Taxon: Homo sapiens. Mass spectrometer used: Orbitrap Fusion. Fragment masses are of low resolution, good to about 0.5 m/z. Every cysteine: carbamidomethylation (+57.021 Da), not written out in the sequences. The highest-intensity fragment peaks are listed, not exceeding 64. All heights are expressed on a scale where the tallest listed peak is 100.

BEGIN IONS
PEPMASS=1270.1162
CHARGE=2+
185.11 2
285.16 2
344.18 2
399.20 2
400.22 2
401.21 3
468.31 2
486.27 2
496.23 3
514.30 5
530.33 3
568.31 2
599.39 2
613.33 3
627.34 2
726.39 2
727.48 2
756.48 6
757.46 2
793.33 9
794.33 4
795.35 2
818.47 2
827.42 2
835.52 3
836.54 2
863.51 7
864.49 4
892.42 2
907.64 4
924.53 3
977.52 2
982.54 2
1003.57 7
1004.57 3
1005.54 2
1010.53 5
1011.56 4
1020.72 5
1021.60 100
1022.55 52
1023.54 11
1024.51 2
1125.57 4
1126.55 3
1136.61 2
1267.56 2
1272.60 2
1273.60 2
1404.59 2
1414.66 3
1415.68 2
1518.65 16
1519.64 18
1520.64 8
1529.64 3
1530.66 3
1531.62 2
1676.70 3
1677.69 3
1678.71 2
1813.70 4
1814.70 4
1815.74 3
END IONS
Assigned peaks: 1021.60: y9, 1022.55: y9 13C, 1519.64: b13 13C, 1518.65: b13, 863.51: b8, 1003.57: y9-H2O, 756.48: y6, 514.30: b5, 1010.53: b9, 864.49: b8 13C, 1814.70: y15 13C, 1125.57: b10, 1813.70: y15, 1677.69: y14 13C, 1530.66: y13 13C, 1676.70: y14, 1529.64: y13, 924.53: y8, 496.23: b5-H2O, 1126.55: b10 13C, 1414.66: y12, 835.52: a8, 530.33: y4, 1272.60: b11, 1415.68: y12 13C, 1273.60: b11 13C, 185.11: y1, 627.34: b6, 1136.61: y10, 757.46: y6 13C, 399.20: b4, 726.39: b7, 827.42: y7
Rank 1: LGIDDLVHFDFMDPPAPETLMR[+10.0083], 0.99
Mods: a heavy SILAC label on R22
Explained intensity: 75%
Protein match: ATP-dependent RNA helicase DHX15 (DHX15, O43143)
Location: 517-538
Species: Homo sapiens
Precursor neutral mass: 2538.218 Da
Order not fixed by the main ion series: L1-D4, P17-E18, T19-M21